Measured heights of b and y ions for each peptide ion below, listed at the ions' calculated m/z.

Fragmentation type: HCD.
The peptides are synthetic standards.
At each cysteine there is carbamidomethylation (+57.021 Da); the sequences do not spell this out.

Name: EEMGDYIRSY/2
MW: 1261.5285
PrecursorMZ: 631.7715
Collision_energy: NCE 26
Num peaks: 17
182.081 9 y1
259.092 66 b2
269.113 16 y2
351.184 2 y5++
390.133 4 b3
425.214 66 y3
437.209 1 y7++
502.729 30 y8++
538.298 50 y4
562.181 2 b5
701.362 55 y5
725.245 1 b6
816.389 28 y6
873.410 100 y7
994.430 3 b8
1004.451 59 y8
1133.493 2 y9

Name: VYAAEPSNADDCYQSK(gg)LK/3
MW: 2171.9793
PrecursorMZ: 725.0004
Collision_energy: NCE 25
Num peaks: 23
147.113 2 y1
260.197 3 y2
263.139 23 b2
334.176 12 b3
405.213 4 b4
502.335 2 y3
520.763 1 y7++
534.256 5 b5
589.367 6 y4
717.425 4 y5
728.330 2 y11++
771.846 3 y12++
820.373 100 y13++
880.489 4 y6
884.894 12 y14++
920.413 12 y15++
955.931 44 y16++
1037.463 8 y17++
1040.519 4 y7
1155.546 3 y8
1270.573 4 y9
1341.610 2 y10
1639.738 2 y13

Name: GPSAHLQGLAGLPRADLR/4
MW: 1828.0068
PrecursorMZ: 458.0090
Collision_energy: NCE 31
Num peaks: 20
155.081 9 b2
175.119 7 y1
288.203 100 y2
346.180 3 b7++
364.214 3 y6++
449.267 12 y8++
450.210 2 b5
484.785 24 y9++
506.295 23 y14+++
529.974 3 y15+++
541.327 5 y10++
558.985 26 y16+++
563.294 2 b6
569.838 32 y11++
591.336 3 y17+++
633.867 34 y12++
690.410 29 y13++
748.374 4 b8
758.939 3 y14++
794.458 3 y15++

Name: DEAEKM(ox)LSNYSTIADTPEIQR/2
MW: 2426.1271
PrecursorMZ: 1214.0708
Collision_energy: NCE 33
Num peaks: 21
175.119 15 y1
245.077 16 b2
303.178 16 y2
316.114 30 b3
416.262 17 y3
445.157 30 b4
573.251 8 b5
642.357 64 y5
720.287 9 b6
743.405 100 y6
833.371 8 b7
858.432 29 y7
929.469 64 y8
991.996 6 y17++
1042.553 18 y9
1143.600 25 y10
1230.632 50 y11
1393.696 17 y12
1507.739 17 y13
1594.771 22 y14
1707.855 7 y15

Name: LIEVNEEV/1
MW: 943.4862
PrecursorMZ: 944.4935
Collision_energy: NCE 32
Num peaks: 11
118.086 6 y1
227.175 75 b2
247.129 7 y2
356.218 100 b3
376.171 4 y3
455.286 11 b4
490.214 6 y4
569.329 7 b5
589.283 3 y5
698.372 10 b6
827.415 2 b7

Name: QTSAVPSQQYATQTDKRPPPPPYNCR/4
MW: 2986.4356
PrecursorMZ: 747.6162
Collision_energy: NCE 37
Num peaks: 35
175.119 8 y1
230.114 15 b2
317.146 2 b3
388.183 7 b4
403.684 2 y6++
449.193 2 y3
452.211 5 y7++
487.251 6 b5
500.737 4 y8++
549.263 7 y9++
609.637 2 y15+++
627.314 8 y10++
633.316 1 y16+++
691.362 100 y11++
709.309 12 y5
730.357 11 y18+++
748.875 6 y12++
799.394 16 b8
802.054 3 y20+++
806.361 12 y6
834.405 12 y21+++
863.428 14 y14++
867.427 2 y22+++
903.414 8 y7
913.952 37 y15++
927.453 3 b9
949.471 56 y16++
1000.467 7 y8
1031.002 49 y17++
1095.031 18 y18++
1097.520 44 y9
1159.061 3 y19++
1202.577 13 y20++
1251.103 13 y21++
1381.716 3 y11

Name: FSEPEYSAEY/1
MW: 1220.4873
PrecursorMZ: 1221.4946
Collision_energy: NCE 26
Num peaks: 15
235.108 1 b2
311.124 3 y2
364.150 4 b3
382.161 2 y3
461.203 2 b4
469.193 2 y4
590.246 15 b5
632.256 12 y5
753.309 28 b6
761.299 2 y6
840.341 32 b7
858.352 100 y7
911.378 25 b8
987.394 9 y8
1040.421 32 b9

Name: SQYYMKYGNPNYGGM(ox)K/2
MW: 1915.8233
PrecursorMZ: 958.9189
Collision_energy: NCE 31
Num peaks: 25
147.113 3 y1
216.098 100 b2
294.148 6 y2
351.170 12 y3
379.161 86 b3
408.191 24 y4
542.225 35 b4
571.254 12 y5
622.790 3 y11++
673.265 13 b5
685.297 6 y6
688.310 6 y12++
769.842 8 y13++
782.350 47 y7
801.360 2 b6
851.374 13 y14++
896.393 8 y8
953.415 32 y9
964.423 25 b7
1021.445 10 b8
1116.478 43 y10
1135.488 17 b9
1244.573 26 y11
1375.613 12 y12
1538.677 7 y13

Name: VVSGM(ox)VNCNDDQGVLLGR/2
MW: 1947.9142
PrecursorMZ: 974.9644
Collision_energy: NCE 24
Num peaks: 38
175.119 12 y1
199.144 9 b2
232.140 97 y2
286.176 4 b3
343.198 3 b4
345.224 57 y3
458.309 100 y4
490.233 33 b5
557.377 8 y5
589.301 28 b6
614.398 32 y6
680.817 2 y12++
703.344 12 b7
730.352 3 y13++
742.457 20 y7
803.869 8 y14++
832.380 23 y15++
857.484 17 y8
863.375 8 b8
875.896 89 y16++
925.430 10 y17++
972.511 17 y9
977.418 5 b9
1086.554 29 y10
1092.445 5 b10
1207.472 9 b11
1246.584 33 y11
1335.530 7 b12
1360.627 84 y12
1392.552 5 b13
1459.696 30 y13
1491.620 16 b14
1604.704 10 b15
1606.731 3 y14
1663.753 3 y15
1717.788 14 b16
1750.785 10 y16
1774.810 2 b17

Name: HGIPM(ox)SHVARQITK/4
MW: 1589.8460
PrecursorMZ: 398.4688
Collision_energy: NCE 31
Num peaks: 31
147.113 19 y1
195.088 37 b2
203.116 5 b4++
248.160 14 y2
276.634 1 b5++
308.172 100 b3
318.194 16 y8+++
347.205 5 y9+++
358.724 8 y6++
361.245 2 y3
368.191 2 b10+++
388.679 6 b7++
405.224 7 b4
408.259 22 y7++
410.877 18 b11+++
428.568 15 y11+++
448.572 9 b12+++
473.732 1 b9++
476.788 24 y8++
482.254 8 b13+++
520.304 24 y9++
551.782 5 b10++
552.260 4 b5
593.822 6 y10++
615.812 7 b11++
639.292 2 b6
642.348 18 y11++
645.404 4 y5
716.441 17 y6
815.510 14 y7
1039.601 2 y9